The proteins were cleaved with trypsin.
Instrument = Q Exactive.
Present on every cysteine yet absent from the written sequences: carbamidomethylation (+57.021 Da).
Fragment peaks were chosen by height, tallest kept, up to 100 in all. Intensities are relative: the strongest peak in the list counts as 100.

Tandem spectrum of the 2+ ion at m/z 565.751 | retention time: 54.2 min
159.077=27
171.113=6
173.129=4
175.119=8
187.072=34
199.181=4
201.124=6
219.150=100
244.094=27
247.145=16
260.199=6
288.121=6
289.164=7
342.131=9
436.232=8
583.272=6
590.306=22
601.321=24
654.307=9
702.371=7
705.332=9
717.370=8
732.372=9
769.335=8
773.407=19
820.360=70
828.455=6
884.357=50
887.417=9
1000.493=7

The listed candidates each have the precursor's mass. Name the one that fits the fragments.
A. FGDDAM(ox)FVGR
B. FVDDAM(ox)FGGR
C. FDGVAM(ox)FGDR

B - FVDDAM(ox)FGGR. Match counts for b and y ions: 1 for A, 8 for B and 1 for C.

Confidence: 0.99
Peak labels:
a2: 219.150
y8-64: 820.360
y8: 884.357
y6-64: 590.306
b2: 247.145
y6: 654.307
y7-64: 705.332
y4: 436.232
y1: 175.119
y7: 769.335
y3: 289.164
y5: 583.272